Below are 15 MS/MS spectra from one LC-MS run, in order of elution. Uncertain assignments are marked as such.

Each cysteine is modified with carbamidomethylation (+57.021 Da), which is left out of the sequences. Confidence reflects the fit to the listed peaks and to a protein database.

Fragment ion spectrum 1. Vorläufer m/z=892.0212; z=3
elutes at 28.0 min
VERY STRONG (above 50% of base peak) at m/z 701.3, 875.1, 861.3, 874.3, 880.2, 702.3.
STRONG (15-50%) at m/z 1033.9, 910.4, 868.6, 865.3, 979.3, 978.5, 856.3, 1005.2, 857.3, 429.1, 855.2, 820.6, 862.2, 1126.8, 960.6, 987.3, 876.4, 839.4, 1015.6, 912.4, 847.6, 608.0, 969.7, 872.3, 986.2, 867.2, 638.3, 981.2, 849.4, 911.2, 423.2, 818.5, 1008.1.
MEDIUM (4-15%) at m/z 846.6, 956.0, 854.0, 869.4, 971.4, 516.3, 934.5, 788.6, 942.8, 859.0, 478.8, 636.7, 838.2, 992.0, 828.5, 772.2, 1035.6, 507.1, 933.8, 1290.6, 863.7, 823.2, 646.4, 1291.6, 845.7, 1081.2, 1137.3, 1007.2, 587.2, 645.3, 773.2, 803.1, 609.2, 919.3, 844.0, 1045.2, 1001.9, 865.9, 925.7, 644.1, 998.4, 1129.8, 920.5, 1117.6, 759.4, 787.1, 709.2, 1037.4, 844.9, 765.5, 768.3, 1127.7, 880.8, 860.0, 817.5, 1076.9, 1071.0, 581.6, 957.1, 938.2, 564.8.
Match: MYQGGAGGDM[+15.9949]GGAM[+15.9949]DDDGPSAGGASGAGPK
Estimated confidence: 98%
Could also be: none found
Matched intensity: 21%
Fragment ions:
423.2 b3+
429.1 y5+
516.3 y6+
564.8 y14++
587.2 y7+
701.3 y9+
702.3 y9+ M+1
772.2 y10+
817.5 y19++
919.3 y21++
978.5 b21-H2O++
987.3 b21++
1033.9 y24++
1071.0 b24-H2O++
1126.8 y27++

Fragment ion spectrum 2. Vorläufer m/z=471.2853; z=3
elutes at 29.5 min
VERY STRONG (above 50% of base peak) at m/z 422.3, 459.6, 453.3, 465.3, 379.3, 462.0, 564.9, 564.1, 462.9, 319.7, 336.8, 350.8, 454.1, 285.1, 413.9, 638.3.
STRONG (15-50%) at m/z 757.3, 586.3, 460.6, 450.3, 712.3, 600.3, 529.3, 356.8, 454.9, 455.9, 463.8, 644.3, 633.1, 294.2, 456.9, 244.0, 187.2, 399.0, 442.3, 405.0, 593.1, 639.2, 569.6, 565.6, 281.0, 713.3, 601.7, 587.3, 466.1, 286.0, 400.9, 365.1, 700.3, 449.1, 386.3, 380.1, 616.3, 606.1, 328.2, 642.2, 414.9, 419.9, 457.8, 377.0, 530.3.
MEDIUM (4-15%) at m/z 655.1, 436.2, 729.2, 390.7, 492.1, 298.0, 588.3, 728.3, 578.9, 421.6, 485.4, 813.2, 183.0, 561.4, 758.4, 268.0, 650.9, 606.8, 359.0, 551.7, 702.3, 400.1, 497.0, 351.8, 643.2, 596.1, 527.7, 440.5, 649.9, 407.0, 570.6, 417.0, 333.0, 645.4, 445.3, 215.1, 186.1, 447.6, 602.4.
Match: ALIAAKSGGGVLAQR
Estimated confidence: 50%
Could also be: none found
Fragment ions:
285.1 y2-H2O+ or b6++
298.0 b3+
328.2 b7++
350.8 y7++
356.8 b8++
379.3 y8++
413.9 b10++
465.3 p-H2O+++
586.3 y5+
700.3 y7+
712.3 b8+
757.3 y8+
758.4 y8+ M+1

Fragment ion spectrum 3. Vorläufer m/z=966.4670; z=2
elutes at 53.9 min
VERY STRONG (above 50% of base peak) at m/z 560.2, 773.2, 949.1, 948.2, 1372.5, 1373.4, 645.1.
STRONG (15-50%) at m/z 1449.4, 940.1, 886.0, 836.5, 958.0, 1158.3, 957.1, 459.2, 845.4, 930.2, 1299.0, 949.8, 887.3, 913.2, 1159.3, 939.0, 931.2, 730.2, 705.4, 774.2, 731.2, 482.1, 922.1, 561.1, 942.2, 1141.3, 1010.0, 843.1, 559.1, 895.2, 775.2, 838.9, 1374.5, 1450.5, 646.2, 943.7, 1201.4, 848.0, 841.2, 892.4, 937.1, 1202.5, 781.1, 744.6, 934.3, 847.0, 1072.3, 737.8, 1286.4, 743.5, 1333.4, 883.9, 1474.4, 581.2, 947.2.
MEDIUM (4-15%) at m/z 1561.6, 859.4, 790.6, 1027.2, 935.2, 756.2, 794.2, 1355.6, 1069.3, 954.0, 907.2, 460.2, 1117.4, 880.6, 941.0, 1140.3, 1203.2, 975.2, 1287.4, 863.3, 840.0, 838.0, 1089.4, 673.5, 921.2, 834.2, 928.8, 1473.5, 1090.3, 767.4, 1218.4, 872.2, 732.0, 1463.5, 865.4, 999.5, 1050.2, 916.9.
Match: GTVIIDDEDEDGITGNLR
Estimated confidence: 99%
Could also be: none found
Matched intensity: 24%
Fragment ions:
459.2 y4+
460.2 y4+ M+1
560.2 y5+
561.1 y5+ M+1
581.2 b6-H2O+
673.5 y6+
730.2 y7+
838.0 y15++
843.1 b8+
845.4 y8+
887.3 y16++
957.1 p-H2O++
1069.3 b10-H2O+
1089.4 y10+
1218.4 y11+
1333.4 y12+
1372.5 b13+
1373.4 b13+ M+1
1473.5 b14+
1561.6 y14+

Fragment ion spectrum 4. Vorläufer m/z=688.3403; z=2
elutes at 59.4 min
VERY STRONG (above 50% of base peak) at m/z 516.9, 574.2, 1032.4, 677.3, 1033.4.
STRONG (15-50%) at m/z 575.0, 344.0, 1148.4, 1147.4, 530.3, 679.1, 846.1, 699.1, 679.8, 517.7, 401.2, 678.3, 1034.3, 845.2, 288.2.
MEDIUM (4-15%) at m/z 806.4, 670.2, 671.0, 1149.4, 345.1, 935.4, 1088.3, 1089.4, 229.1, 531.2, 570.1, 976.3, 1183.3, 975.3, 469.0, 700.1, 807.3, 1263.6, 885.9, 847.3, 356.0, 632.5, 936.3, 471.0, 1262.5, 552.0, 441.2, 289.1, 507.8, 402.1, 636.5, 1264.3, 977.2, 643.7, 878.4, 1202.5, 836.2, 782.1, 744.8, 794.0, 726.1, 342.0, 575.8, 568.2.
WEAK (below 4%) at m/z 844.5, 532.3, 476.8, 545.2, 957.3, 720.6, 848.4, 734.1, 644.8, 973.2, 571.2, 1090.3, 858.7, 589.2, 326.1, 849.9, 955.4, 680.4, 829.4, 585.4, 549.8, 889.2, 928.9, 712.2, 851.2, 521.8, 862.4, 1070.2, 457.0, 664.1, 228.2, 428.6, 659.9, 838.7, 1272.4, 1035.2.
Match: IDDPEEFEILR
Estimated confidence: 99%
Could also be: none found
Matched intensity: 62%
Fragment ions:
229.1 b2+
288.2 y2+
326.1 b3-H2O+
344.0 b3+
401.2 y3+
402.1 y3+ M+1
441.2 b4+
516.9 y8++
530.3 y4+
531.2 y4+ M+1
570.1 b5+
571.2 b5+ M+1
574.2 y9++
677.3 y5+
678.3 y5+ M+1
679.1 p-H2O++
699.1 b6+
700.1 b6+ M+1
806.4 y6+
807.3 y6+ M+1
846.1 b7+
847.3 b7+ M+1
935.4 y7+
936.3 y7+ M+1
957.3 b8-H2O+
975.3 b8+
1032.4 y8+
1033.4 y8+ M+1
1088.3 b9+
1147.4 y9+
1262.5 y10+

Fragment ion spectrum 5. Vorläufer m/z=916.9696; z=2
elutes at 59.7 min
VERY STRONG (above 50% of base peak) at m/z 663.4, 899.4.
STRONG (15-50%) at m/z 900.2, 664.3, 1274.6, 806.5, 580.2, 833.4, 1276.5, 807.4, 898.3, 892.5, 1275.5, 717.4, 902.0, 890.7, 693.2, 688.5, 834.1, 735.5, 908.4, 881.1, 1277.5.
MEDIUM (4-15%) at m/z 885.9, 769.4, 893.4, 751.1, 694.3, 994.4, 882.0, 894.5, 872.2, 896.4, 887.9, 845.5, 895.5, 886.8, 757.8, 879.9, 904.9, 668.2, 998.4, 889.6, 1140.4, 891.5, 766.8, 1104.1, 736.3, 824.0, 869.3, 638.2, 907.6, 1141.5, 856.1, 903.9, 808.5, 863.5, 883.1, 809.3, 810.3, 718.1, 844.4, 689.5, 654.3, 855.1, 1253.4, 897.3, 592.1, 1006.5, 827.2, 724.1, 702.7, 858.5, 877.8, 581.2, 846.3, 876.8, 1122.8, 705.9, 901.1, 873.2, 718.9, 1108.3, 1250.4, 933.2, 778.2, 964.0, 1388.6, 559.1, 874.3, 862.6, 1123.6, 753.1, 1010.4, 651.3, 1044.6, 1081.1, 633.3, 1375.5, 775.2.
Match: MIEANPGNSLLLGNYAR
Estimated confidence: 90%
Could also be: none found
Matched intensity: 16%
Fragment ions:
559.1 b5+
580.2 y5+
581.2 y5+ M+1
638.2 b6-H2O+
693.2 y6+
806.5 y7+
827.2 b8+
896.4 b9-H2O+
1006.5 y9+
1010.4 b10-NH3+
1140.4 b11+
1141.5 b11+ M+1
1253.4 b12+
1274.6 y12+
1275.5 y12+ M+1
1388.6 y13+

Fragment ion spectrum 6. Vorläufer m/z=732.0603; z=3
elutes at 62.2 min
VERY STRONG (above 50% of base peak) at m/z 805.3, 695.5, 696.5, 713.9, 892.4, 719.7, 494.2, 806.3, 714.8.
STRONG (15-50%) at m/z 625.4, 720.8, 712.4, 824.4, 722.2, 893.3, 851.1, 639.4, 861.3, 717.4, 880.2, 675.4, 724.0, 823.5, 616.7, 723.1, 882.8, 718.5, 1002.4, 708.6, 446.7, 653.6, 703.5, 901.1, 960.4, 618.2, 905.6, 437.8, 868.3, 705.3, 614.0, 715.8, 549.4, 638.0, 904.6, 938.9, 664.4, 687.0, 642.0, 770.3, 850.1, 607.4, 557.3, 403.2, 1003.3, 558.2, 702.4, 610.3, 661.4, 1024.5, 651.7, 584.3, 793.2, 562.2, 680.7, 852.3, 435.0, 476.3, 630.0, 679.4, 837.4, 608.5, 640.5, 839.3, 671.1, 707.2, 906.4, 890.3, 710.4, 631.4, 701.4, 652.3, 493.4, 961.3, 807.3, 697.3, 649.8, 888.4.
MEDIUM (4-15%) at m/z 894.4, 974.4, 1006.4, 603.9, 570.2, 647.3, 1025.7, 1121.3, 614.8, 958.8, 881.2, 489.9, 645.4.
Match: WRPLTDVVDGYSPTLPHLK
Estimated confidence: 99%
Could also be: none found
Matched intensity: 22%
Fragment ions:
494.2 y4+
570.2 b10++
607.4 y5+
651.7 b11++
695.5 b12++
708.6 y6+
713.9 y13++
805.3 y7+
806.3 y7+ M+1
851.1 b15++
868.3 b7+
892.4 y8+
1024.5 b18++

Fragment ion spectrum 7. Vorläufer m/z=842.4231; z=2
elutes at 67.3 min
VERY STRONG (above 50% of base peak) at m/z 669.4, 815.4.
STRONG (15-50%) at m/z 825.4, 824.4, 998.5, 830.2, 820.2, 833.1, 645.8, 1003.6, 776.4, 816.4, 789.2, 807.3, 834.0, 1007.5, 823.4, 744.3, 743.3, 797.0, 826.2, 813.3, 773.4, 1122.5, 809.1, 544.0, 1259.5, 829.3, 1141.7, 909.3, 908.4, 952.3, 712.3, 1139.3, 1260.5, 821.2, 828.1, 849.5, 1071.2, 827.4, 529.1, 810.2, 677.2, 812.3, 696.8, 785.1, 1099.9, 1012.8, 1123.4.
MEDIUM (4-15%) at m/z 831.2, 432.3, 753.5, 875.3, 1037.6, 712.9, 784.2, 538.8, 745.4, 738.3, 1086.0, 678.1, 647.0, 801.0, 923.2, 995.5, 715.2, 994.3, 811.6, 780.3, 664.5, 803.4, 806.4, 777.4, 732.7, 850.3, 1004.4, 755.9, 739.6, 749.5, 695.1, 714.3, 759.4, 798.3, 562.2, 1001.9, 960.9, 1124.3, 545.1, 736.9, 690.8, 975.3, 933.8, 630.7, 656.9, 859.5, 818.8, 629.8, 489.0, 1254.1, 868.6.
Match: NFYHDVVTYLGVEK
Estimated confidence: 99%
Could also be: none found
Matched intensity: 13%
Fragment ions:
432.3 y4+
562.2 b4+
677.2 b5+
776.4 b6+
777.4 b6+ M+1
833.1 p-H2O++
875.3 b7+
908.4 y8+
1007.5 y9+
1122.5 y10+
1123.4 y10+ M+1
1259.5 y11+
1260.5 y11+ M+1

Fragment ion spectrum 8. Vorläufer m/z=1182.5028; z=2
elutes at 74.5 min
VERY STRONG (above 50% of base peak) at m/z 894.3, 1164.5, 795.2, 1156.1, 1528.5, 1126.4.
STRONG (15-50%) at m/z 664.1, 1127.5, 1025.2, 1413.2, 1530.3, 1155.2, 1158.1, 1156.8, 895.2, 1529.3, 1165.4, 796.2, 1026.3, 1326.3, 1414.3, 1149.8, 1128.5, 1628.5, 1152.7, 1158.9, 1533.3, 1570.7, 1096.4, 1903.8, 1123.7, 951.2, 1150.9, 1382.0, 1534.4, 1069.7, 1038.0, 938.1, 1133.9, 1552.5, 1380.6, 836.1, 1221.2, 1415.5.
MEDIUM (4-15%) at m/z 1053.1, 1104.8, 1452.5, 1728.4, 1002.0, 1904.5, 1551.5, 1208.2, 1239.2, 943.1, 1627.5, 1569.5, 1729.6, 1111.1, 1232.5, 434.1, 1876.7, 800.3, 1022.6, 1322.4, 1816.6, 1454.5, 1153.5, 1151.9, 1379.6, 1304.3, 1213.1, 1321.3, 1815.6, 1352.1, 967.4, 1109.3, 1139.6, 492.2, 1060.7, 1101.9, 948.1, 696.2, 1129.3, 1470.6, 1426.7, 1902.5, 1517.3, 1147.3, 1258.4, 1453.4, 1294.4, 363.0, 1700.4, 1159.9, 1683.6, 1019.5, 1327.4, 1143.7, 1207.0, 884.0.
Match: CSDVSSTVDASLTM[+15.9949]VMGDDMVK
Estimated confidence: 99%
Could also be: none found
Matched intensity: 26%
Fragment ions:
363.0 b3+
492.2 y4+
664.1 y6+
795.2 y7+
796.2 y7+ M+1
836.1 b8+
894.3 y8+
895.2 y8+ M+1
951.2 b9+
1109.3 b11+
1452.5 b14-H2O+
1453.4 b14-H2O+ M+1
1528.5 y14+
1529.3 y14+ M+1
1551.5 b15-H2O+
1569.5 b15+
1627.5 y15+
1700.4 b16+
1815.6 y17+
1816.6 y17+ M+1

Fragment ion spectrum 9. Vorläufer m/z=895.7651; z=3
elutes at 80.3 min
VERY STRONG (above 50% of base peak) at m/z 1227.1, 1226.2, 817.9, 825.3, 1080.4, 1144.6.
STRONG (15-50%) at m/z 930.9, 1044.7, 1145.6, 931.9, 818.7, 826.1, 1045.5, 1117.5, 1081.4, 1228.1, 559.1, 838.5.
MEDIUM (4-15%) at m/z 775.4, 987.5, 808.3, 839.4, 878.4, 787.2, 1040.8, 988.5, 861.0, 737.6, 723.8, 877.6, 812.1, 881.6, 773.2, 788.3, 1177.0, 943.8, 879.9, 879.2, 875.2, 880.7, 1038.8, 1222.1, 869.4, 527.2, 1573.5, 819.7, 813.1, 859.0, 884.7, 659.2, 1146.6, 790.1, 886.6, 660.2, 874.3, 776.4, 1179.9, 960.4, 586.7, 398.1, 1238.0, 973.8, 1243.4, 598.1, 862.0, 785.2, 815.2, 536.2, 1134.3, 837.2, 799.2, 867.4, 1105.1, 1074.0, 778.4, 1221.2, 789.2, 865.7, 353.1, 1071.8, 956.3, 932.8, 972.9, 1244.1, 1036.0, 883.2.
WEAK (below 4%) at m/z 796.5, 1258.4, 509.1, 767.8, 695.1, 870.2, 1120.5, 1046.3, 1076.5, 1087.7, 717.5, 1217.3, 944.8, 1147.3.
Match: SFYEANLALTEEFPKFEFYDPK
Estimated confidence: 99%
Could also be: none found
Matched intensity: 42%
Fragment ions:
398.1 b3+
527.2 b4+
598.1 b5+
723.8 y11++
808.3 b7-NH3+
817.9 y20+++
825.3 b7+
826.1 b7+ M+1
878.4 b8-H2O+
930.9 y15++
987.5 y16++
1044.7 y17++
1080.4 y18++
1144.6 y19++
1226.2 y20++

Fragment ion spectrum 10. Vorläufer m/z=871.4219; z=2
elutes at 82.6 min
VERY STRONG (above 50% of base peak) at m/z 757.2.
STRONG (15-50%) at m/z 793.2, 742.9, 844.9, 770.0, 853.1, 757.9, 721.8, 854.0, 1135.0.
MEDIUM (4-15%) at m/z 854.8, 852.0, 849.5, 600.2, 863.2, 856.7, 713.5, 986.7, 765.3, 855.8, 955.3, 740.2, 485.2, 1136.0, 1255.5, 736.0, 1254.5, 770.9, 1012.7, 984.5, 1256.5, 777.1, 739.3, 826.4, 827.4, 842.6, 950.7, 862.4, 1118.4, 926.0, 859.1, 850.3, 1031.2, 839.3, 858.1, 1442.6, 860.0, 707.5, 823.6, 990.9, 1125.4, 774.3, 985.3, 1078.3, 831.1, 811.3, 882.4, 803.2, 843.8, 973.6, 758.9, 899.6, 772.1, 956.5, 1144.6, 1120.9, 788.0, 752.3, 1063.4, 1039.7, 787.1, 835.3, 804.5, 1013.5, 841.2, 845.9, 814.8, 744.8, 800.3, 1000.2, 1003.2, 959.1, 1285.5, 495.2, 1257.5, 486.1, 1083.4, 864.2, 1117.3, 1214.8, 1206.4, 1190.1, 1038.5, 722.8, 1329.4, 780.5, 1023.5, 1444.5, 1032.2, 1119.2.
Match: WLGMGNQELLDYFR
Estimated confidence: 90%
Could also be: none found
Matched intensity: 10%
Fragment ions:
485.2 y3+
600.2 y4+
721.8 y12++
826.4 y6+
955.3 y7+
956.5 y7+ M+1
1125.4 b10-NH3+
1254.5 y10+
1442.6 y12+

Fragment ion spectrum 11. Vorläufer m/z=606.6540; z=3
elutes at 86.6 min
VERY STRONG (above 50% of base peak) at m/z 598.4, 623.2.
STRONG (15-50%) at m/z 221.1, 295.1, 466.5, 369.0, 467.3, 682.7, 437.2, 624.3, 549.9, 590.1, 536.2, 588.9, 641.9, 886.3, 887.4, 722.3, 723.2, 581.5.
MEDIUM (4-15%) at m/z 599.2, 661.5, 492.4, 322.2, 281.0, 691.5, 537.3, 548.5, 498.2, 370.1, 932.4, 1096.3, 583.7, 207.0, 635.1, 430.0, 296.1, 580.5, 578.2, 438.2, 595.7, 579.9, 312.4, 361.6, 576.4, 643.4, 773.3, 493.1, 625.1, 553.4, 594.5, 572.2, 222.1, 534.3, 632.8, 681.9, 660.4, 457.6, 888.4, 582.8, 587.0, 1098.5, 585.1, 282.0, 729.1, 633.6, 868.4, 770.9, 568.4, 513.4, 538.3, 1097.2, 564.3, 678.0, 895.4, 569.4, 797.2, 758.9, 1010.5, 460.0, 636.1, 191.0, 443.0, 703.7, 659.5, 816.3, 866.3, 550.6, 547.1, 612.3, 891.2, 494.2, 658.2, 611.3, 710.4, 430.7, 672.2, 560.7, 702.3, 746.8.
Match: GILEVCDVPLVSVDFR
Estimated confidence: 99%
Could also be: none found
Matched intensity: 33%
Fragment ions:
322.2 y2+
437.2 y3+
438.2 y3+ M+1
466.5 y8++
492.4 b9++
536.2 y4+
598.4 b11++
623.2 y5+
624.3 y5+ M+1
641.9 b12++
672.2 b6+
691.5 b13++
722.3 y6+
868.4 b8-H2O+
886.3 b8+
932.4 y8+

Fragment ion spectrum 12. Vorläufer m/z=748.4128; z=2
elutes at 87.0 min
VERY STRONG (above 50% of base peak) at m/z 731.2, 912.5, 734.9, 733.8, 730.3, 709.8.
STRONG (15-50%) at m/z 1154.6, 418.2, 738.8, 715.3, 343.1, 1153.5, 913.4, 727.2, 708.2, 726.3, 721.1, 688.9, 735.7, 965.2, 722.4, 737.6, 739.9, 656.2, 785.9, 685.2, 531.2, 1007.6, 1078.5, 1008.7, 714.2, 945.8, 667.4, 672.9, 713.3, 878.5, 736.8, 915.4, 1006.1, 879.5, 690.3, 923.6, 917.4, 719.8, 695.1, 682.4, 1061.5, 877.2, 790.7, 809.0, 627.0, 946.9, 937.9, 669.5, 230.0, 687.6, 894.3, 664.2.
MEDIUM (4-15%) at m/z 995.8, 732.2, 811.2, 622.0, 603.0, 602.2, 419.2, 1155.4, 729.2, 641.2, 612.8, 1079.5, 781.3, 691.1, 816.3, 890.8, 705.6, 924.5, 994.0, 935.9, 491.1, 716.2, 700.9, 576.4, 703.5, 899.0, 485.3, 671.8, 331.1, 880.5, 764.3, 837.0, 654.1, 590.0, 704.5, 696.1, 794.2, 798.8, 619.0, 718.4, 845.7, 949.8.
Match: NDIFQYLALSLAK
Estimated confidence: 99%
Could also be: none found
Matched intensity: 19%
Fragment ions:
230.0 b2+
331.1 y3+
343.1 b3+
418.2 y4+
419.2 y4+ M+1
531.2 y5+
602.2 y6+
715.3 y7+
716.2 y7+ M+1
764.3 b6-NH3+
781.3 b6+
877.2 b7-NH3+
878.5 y8+
894.3 b7+
965.2 b8+
1061.5 b9-NH3+
1078.5 b9+
1079.5 b9+ M+1
1153.5 y10+

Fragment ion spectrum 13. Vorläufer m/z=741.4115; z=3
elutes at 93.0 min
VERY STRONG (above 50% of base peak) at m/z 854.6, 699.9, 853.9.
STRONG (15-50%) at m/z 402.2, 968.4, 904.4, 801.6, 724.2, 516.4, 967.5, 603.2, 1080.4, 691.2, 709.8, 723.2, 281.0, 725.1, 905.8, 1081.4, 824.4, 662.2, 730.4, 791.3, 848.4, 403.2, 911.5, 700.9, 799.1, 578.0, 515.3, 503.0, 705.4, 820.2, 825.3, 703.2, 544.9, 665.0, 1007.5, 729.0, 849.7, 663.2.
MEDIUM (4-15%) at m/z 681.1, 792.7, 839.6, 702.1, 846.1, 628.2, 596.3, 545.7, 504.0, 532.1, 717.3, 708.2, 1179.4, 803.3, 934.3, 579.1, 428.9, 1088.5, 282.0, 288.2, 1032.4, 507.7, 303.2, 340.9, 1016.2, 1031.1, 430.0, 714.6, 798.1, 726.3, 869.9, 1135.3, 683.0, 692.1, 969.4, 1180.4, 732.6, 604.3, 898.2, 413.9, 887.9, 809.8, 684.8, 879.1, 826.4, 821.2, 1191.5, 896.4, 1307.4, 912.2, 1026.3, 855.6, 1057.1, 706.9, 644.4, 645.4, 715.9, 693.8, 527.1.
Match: VAGWITPVPGGVGPMTVAMLLR
Estimated confidence: 99%
Could also be: none found
Matched intensity: 26%
Fragment ions:
288.2 y2+
402.2 y7++
516.4 y9++
527.1 b5+
532.1 y4+
596.3 b13++
603.2 y5+
604.3 y5+ M+1
628.2 b6+
699.9 y14++
798.1 y16++
801.6 b17-H2O++
803.3 y7+
824.4 b8+
825.3 b8+ M+1
846.1 b18++
848.4 y17++
911.5 b19++
934.3 y8+
968.4 b20++
1088.5 y10+
1191.5 b13+

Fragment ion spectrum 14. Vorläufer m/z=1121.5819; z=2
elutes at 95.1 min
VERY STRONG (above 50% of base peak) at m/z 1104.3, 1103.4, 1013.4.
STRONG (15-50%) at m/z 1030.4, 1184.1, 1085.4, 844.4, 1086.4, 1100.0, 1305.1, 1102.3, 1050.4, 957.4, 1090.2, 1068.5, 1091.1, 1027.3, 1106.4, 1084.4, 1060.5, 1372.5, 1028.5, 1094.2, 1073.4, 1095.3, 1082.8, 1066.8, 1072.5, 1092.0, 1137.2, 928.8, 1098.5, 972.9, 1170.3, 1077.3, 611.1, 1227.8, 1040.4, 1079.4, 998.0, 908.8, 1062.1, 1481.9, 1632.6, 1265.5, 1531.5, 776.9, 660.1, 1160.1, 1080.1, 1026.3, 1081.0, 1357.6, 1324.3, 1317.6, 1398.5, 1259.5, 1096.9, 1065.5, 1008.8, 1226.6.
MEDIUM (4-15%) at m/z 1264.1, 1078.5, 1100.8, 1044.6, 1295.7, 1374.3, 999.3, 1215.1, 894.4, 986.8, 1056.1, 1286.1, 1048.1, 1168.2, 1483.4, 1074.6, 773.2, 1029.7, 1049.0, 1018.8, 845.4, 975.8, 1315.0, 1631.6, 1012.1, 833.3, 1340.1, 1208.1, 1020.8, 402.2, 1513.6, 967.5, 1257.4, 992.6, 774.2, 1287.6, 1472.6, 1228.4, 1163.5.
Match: LAAEILMQNWDIALEELNR
Estimated confidence: 90%
Could also be: none found
Matched intensity: 12%
Fragment ions:
402.2 y3+
611.1 b6+
660.1 y5+
773.2 y6+
844.4 y7+
845.4 y7+ M+1
957.4 y8+
1072.5 y9+
1170.3 b10+
1372.5 y11+
1398.5 b12+
1631.6 y13+

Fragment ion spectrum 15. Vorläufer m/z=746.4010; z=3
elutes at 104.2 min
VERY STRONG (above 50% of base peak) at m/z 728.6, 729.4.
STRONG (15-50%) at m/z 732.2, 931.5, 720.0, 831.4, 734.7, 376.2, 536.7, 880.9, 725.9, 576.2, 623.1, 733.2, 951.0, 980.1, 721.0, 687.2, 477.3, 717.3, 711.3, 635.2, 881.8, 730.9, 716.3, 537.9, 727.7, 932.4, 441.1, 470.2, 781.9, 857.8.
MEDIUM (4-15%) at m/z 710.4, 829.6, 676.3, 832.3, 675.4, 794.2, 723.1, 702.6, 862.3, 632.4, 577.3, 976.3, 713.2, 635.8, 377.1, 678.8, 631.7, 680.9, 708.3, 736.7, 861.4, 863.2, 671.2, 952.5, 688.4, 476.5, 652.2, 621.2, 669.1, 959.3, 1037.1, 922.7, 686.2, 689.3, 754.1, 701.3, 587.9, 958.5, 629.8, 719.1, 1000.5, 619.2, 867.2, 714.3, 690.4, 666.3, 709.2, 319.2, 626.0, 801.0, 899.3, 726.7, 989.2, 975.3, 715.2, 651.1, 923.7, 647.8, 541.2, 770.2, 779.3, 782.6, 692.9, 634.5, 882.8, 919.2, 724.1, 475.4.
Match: LFNMINELPTIFEVVTGTAK
Estimated confidence: 99%
Could also be: none found
Matched intensity: 19%
Fragment ions:
319.2 y3+
376.2 y4+
477.3 y5+
576.2 y6+
619.2 b5+
631.7 y12++
675.4 y7+
717.3 b12++
781.9 b13++
831.4 b14++
862.3 b7+
880.9 b15++
931.5 b16++
958.5 b8-NH3+
975.3 b8+
989.2 y18++

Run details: Protease: trypsin. Method used for fragmentation: CID. Expect fragment mass errors of up to 0.5 m/z.